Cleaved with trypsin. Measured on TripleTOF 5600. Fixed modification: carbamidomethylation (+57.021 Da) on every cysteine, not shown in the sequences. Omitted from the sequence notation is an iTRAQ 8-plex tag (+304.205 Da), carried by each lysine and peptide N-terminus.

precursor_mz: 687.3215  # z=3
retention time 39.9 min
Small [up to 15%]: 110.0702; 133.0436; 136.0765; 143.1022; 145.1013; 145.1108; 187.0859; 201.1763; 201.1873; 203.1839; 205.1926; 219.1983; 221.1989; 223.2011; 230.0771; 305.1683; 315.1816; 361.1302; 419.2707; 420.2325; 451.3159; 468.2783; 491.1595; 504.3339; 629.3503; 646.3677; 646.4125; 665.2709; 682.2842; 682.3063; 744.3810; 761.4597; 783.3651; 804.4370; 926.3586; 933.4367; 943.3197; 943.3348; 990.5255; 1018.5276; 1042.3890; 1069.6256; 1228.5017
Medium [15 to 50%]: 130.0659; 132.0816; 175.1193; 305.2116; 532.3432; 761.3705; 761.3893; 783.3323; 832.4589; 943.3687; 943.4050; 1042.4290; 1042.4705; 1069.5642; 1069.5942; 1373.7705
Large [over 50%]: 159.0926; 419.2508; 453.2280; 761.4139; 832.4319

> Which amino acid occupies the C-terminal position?
Arginine (R).

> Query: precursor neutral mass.
2058.943 Da, obtained as 3 × (m/z − 1.00728).

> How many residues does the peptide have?
The peptide is 14 residues long.

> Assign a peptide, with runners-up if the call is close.
NINDAWVCTNDMFR - 0.99

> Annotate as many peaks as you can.
m/z 133.0436: imm(C(cam))
m/z 159.0926: imm(W)
m/z 175.1193: y(1)
m/z 230.0771: internal ND
m/z 305.2116: cleaved tag
m/z 419.2508: b(1)
m/z 453.2280: y(3)
m/z 491.1595: internal CTND
m/z 532.3432: b(2)
m/z 629.3503: b(3)-NH3
m/z 665.2709: y(5)-NH3
m/z 682.3063: y(5)
m/z 744.3810: b(4)-NH3
m/z 761.4139: b(4)
m/z 783.3323: y(6)
m/z 832.4589: b(5)
m/z 926.3586: y(7)-NH3
m/z 943.3687: y(7)
m/z 990.5255: a(6)
m/z 1018.5276: b(6)
m/z 1042.4290: y(8)
m/z 1228.5017: y(9)

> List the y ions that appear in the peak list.
y1, y3, y5, y6, y7, y8 and y9.

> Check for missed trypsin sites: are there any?
Count: 0.